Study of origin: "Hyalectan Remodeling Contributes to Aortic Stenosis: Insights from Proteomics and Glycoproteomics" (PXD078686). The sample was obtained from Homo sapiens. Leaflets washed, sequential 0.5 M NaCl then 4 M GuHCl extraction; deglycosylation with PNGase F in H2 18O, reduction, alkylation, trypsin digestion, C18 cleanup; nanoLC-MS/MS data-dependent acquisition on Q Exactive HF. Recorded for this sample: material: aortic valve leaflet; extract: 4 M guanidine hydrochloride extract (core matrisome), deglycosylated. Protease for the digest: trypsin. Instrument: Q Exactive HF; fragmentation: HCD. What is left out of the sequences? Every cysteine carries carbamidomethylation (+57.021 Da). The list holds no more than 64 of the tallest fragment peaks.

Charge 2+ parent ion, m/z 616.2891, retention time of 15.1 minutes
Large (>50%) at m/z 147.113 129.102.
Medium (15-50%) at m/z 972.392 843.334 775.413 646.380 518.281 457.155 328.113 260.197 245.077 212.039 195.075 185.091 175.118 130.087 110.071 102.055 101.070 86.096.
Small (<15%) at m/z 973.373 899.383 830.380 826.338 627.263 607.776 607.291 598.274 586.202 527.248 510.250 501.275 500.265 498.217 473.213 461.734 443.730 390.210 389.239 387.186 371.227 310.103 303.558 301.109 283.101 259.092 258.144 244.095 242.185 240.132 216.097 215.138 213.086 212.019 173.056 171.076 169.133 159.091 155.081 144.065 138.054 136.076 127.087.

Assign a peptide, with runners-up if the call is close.
[Gln->pyro-Glu]-QTDEEKEELK
Certainty: 0.99
Lower-ranked matches: n/a

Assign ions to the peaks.
* 86.096 = imm L/I
* 101.070 = imm Q
* 102.055 = imm E
* 129.102 = y1-H2O
* 130.087 = y1-NH3
* 147.113 = y1
* 185.091 = a2
* 195.075 = b2-H2O
* 213.086 = b2
* 240.132 = internal EK-H2O
* 242.185 = y2-H2O
* 245.077 = internal DE
* 258.144 = internal EK
* 259.092 = internal EE
* 260.197 = y2
* 310.103 = b3-H2O
* 328.113 = b3
* 371.227 = y3-H2O
* 387.186 = internal EEK
* 389.239 = y3
* 443.730 = y7-H2O++
* 457.155 = b4
* 500.265 = y4-H2O
* 510.250 = y8++
* 518.281 = y4
* 586.202 = b5
* 607.291 = precursor-H2O++
* 607.776 = precursor-NH3++
* 646.380 = y5
* 775.413 = y6
* 843.334 = b7
* 972.392 = b8

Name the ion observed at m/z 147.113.
The m/z 147.113 peak is y1, meaning the last residue (K), charge 1+.

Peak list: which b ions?
b2, b3, b4, b5, b7 and b8.

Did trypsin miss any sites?
After K6; 1 in total.